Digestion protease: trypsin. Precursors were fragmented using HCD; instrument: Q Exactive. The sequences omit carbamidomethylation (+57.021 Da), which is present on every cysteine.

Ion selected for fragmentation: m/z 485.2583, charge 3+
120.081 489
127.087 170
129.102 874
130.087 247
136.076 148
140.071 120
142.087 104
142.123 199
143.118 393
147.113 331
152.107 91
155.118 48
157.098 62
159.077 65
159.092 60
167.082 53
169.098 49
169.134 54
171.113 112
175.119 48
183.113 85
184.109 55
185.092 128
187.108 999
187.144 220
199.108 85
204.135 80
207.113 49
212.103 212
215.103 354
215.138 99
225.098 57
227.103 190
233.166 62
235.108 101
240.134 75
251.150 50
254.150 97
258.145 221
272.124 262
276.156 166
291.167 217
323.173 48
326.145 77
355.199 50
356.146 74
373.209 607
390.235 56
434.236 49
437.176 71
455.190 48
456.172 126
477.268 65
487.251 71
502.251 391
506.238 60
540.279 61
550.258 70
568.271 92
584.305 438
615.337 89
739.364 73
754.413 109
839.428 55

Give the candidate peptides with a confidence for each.
1. LTGIETSHLPEEK: 0.98

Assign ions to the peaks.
{"129.102": "y1-H2O", "130.087": "y1-NH3", "147.113": "y1", "187.144": "a2", "215.138": "b2", "254.150": "b3-H2O", "258.145": "y2-H2O", "276.156": "y2", "502.251": "y4", "615.337": "b6", "839.428": "b8"}

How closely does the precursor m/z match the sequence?
The m/z calculates to 485.2560, so the error is +4.8 ppm.